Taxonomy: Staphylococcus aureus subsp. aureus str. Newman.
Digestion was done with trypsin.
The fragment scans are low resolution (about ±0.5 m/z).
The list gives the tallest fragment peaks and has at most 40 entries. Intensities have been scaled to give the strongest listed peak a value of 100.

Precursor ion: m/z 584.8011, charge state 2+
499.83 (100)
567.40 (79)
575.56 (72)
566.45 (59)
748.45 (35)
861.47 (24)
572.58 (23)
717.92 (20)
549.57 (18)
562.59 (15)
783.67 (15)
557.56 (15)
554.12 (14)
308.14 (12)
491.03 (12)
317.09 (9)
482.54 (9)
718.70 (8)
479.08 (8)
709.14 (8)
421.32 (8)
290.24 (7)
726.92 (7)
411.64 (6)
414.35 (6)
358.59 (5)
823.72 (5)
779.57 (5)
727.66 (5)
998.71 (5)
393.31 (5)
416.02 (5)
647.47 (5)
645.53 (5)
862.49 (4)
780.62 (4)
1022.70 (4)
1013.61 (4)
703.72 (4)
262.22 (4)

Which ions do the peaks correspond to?
y2 262.22, b3-18 290.24, b3 308.14, a4 393.31, b4 421.32, y9-18^2 491.03, y9^2 499.83, y10^2 549.57, p-18^2 575.56, y6 647.47, y7 748.45, b7 779.57, y8 861.47, y8 isotope 862.49, y9 998.71, b10 1022.70

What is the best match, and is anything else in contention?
{"AVHLTEQGADK": "confident"}

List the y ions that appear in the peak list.
y2, y6, y7, y8, y9 and y10.

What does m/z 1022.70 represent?
The ion b10 gives the peak at m/z 1022.70; it corresponds to the first 10 residues (AVHLTEQGAD), charge 1+.

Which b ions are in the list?
b3, b4, b7 and b10.

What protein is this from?
Protein translocase subunit SecA 1 (secA1, A6QF62), residues 264 to 274.